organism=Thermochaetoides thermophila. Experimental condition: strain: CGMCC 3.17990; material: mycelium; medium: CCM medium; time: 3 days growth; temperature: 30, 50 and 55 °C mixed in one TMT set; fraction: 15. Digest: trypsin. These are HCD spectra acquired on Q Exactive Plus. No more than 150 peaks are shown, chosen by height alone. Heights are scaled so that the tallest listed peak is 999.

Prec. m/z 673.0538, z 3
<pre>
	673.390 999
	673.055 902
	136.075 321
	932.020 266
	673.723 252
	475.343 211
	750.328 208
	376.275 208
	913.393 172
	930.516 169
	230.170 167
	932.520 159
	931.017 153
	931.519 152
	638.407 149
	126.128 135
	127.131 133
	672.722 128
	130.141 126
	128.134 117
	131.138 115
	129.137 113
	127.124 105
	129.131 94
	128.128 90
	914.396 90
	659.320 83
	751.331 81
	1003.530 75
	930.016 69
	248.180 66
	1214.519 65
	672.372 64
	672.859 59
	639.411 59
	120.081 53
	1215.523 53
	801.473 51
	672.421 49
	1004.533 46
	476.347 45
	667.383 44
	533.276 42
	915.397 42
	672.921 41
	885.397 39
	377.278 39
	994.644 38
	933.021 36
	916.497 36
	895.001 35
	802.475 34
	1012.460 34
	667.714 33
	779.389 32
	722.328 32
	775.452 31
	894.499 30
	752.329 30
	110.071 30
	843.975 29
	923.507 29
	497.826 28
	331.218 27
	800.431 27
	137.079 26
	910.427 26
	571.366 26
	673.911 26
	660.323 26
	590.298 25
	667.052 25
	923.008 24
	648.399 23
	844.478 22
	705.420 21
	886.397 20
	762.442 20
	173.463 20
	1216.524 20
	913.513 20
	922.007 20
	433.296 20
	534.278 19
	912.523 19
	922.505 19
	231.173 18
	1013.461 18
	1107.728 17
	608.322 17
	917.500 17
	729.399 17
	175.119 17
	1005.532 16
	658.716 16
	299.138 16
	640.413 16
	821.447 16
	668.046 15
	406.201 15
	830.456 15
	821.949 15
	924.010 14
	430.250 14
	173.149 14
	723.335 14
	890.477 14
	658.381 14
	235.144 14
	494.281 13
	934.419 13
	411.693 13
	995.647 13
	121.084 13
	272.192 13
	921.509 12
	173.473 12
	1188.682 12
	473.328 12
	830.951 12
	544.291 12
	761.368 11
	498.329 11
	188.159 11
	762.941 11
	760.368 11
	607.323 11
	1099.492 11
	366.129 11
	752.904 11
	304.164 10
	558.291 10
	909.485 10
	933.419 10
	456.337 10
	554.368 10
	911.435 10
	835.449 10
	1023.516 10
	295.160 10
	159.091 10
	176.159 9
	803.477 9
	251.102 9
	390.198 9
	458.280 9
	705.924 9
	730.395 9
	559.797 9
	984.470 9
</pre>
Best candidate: [TMT6plex]-TYNNGMLGGFK[TMT6plex]K[TMT6plex] (almost certain, 99%)
Mods: a TMT 6/10/11-plex tag on the N-terminus, a TMT 6/10/11-plex tag on K11 and a TMT 6/10/11-plex tag on K12
Monoisotopic mass: 2016.1435 Da
Mass error: -1.9 ppm
Intensity explained: 52%
Residues whose order the peaks leave open: G8-K11
Assignments: immonium F 120.081, immonium F isotope 121.084, reporter ion 126.128, reporter ion 127.124, reporter ion 127.131, reporter ion 128.128, reporter ion 128.134, reporter ion 129.131, reporter ion 129.137, reporter ion 130.141, reporter ion 131.138, immonium Y 136.075, immonium Y isotope 137.079, cleaved tag 230.170, cleaved tag isotope 231.173, b(1) 331.218, y(1) 376.275, y(1) isotope 377.278, b(2) 494.281, y(5)++ 497.826, y(5)++ isotope 498.329, y(6)++ 554.368, b(3) 608.322, y(8)++ 648.399, precursor-H2O+++ 667.052, precursor-NH3+++ 667.383, precursor-NH3+++ isotope 667.714, precursor-NH3+++ 2nd isotope 668.046, precursor+++ 673.055, precursor+++ isotope 673.390, precursor+++ 2nd isotope 673.723, y(9)++ 705.420, y(9)++ isotope 705.924, y(10)++ 762.442, y(10)++ isotope 762.941, b(5) 779.389, b(11)++ 821.447, b(11)++ isotope 821.949, y(11)++ 843.975, y(11)++ isotope 844.478, b(6) 910.427, b(6) isotope 911.435, y(5) 994.644, y(5) isotope 995.647, b(7) 1023.516, y(6) 1107.728
Looks chimeric with: [TMT6plex]-TSDGC[Carbamidomethyl]YVSDYYVK[TMT6plex]/3 at m/z 672.33, with y(2) 475.343, b(3) 533.276, b(4) 590.298, y(3) 638.407, b(5) 750.328, y(4) 801.473, b(6) 913.393, y(5) 916.497, y(6) 1003.530, b(7) 1012.460, b(8) 1099.492, b(9) 1214.519